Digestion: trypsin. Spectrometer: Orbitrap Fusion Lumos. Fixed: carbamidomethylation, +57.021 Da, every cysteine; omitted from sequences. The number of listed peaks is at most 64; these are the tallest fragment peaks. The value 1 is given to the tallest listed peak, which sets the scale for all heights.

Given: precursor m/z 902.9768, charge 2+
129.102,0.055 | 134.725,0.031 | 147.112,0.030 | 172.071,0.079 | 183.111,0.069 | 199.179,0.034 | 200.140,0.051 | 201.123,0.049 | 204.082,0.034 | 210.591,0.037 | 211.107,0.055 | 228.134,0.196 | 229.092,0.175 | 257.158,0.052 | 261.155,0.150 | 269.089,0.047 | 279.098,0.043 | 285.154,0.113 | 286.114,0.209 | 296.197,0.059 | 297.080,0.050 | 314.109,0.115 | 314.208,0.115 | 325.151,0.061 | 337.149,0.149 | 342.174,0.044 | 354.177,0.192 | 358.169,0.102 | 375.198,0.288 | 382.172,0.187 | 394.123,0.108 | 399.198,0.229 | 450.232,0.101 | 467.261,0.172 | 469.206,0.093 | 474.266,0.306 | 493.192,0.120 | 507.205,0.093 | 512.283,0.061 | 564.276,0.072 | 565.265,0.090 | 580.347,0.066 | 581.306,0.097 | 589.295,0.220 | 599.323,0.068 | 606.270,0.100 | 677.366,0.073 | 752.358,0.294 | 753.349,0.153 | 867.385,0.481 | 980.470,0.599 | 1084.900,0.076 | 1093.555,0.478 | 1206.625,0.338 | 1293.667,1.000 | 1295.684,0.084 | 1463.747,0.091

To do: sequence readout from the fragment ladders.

With m/z 902.9768 and charge 2+, the precursor has a neutral mass of 1803.939 Da.

Start at 19.018 (water plus a proton) and follow the y series from the C-terminus:
y1 147.112: +128.094 = K
y2 261.155: +114.043 = N
y3 375.198: +114.043 = N
y4 474.266: +99.068 = V
y5 589.295: +115.029 = D
y6 752.358: +163.063 = Y
y7 867.385: +115.027 = D
y8 980.470: +113.085 = L/I
y9 1093.555: +113.085 = L/I
y10 1206.625: +113.070 = L/I
y11 1293.667: +87.042 = S
Subtract the last y ion from the whole peptide (MH+): 511.28 = a gap, not read here

Take a proton (1.007) as the start and read the b series from the N-terminus:
b2 228.134: +227.127 = a gap consistent with A + R, or L/I + N, or Q + V
b3 342.174: +114.040 = N
b4 399.198: +57.024 = G
b5 512.283: +113.085 = L/I
b6 599.323: +87.040 = S

That gives [gap 227.127]NGLSLLLDYDVNNK; these steps do not settle the rest. I and L are not distinguished.

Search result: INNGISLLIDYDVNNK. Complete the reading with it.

227.127: IN, 227.127 by calculation
Calculated mass 1803.937 Da; observed 1803.939 Da.

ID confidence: 99%
Ions assigned: {"y1": 147.11, "y2": 261.16, "y3": 375.20, "y4": 474.27, "y5": 589.30, "y6": 752.36, "y7": 867.39, "y8": 980.47, "y9": 1093.56, "y10": 1206.63, "y11": 1293.67, "b2": 228.13, "b3": 342.17, "b4": 399.20, "b5": 512.28, "b6": 599.32, "y1-H2O": 129.10, "y3-NH3": 358.17, "b2-NH3": 211.11, "b3-NH3": 325.15, "b4-NH3": 382.17, "b6-H2O": 581.31, "a2": 200.14, "internal NG": 172.07, "internal IS-H2O": 183.11, "internal IS": 201.12, "internal NN": 229.09, "internal DY": 279.10, "internal NGI": 285.15, "internal NNG": 286.11, "internal ISL-H2O": 296.20, "internal ISL": 314.21, "internal DYD": 394.12, "internal DYDV": 493.19, "internal IDYD": 507.21}